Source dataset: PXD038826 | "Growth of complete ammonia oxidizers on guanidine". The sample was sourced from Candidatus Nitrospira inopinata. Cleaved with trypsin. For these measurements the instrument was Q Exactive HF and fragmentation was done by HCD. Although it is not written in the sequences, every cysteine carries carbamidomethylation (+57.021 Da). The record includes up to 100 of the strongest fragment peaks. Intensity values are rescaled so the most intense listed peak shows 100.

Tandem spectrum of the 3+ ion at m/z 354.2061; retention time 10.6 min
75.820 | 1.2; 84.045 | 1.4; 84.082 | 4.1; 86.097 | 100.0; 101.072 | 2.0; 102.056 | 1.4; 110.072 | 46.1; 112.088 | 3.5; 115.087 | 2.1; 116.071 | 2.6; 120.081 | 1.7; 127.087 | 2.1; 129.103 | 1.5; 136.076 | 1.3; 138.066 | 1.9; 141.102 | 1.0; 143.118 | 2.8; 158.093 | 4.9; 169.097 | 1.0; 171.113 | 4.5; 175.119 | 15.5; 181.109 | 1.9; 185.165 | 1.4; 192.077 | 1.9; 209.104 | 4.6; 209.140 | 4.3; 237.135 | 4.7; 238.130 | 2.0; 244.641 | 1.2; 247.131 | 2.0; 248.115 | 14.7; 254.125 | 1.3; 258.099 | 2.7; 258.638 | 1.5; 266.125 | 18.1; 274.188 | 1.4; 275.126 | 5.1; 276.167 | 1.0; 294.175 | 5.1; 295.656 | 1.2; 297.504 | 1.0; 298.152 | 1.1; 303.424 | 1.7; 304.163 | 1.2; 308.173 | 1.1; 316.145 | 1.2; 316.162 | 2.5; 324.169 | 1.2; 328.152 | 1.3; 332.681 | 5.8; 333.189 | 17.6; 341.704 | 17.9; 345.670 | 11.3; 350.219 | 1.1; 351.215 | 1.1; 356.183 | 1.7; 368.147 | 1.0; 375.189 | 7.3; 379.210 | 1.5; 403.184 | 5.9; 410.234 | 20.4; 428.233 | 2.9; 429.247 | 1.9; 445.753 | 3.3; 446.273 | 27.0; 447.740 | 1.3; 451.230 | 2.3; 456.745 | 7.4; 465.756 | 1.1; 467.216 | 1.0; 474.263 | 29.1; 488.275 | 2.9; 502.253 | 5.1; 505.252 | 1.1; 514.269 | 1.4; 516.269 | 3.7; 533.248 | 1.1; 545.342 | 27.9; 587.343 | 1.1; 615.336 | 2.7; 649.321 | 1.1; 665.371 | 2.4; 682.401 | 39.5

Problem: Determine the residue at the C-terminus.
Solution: Arginine (R).

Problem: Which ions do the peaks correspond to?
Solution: 175.119 (y1); 276.167 (y2); 333.189 (y3); 446.273 (y4); 545.342 (y5); 682.401 (y6); 341.704 (y6++); 410.234 (y7++); 445.753 (y8++); 297.504 (y8+++); 474.263 (y9++); 171.113 (b2); 379.210 (b4); 516.269 (b5); 258.638 (b5++); 615.336 (b6); 308.173 (b6++); 158.093 (y1-NH3); 316.162 (y3-NH3); 429.247 (y4-NH3); 665.371 (y6-NH3); 143.118 (a2); 351.215 (a4); 488.275 (a5); 587.343 (a6); 181.109 (int. AH-CO); 209.104 (int. AH); 209.140 (int. HV-CO); 237.135 (int. HV); 247.131 (int. HH-CO); 266.125 (int. GAH); 275.126 (int. HH); 350.219 (int. HVI); 403.184 (int. GAHH); 86.097 (imm. L/I); 110.072 (imm. H); 112.088 (imm. R-NH3)

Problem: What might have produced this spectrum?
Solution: {"LGAHHVIGTR": "near certain, 99%"}